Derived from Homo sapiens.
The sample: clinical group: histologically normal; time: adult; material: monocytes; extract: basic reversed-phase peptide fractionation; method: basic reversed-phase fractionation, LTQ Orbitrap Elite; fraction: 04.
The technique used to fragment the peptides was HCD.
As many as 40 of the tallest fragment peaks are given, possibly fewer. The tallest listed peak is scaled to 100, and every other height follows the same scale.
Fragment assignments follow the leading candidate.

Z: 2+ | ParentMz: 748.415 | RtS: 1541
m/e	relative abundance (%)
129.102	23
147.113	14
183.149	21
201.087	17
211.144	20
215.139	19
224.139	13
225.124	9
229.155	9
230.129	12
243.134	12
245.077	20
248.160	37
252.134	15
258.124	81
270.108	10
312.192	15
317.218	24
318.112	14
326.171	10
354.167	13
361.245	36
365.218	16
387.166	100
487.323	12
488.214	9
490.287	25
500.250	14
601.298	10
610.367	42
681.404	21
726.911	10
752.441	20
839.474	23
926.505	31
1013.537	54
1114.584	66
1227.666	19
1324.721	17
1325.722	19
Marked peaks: 229.155: y2 +PI, 610.367: y5 +PQR, 681.404: y6 +A, 752.441: y7 +A, 839.474: y8 +S, 926.505: y9 +S, 1013.537: y10 +S, 1114.584: y11 +T, 1227.666: y12 +L, 1324.721: y13 +P, 211.144: y2-H2O, 252.134: b2-NH3, 365.218: b3-NH3, 312.192: internal-PLT, 1325.722: y13 isotope
Matches:
1) (carb)-KPLTSSSAAPQRPI, probability 99%
Elemental formula: C64H110N20O21 | Calculated mass: 1494.8154 Da | Intensity explained: 41% | Backbone bonds with an ion: 10 of 13 | From protein: Microtubule-associated protein RP/EB family member 1 (MAPRE1, Q15691) | Protein positions: 151-164 | Measured neutral mass: 1494.815 Da | Order not shown by the fragments: P10-R12, P13-I14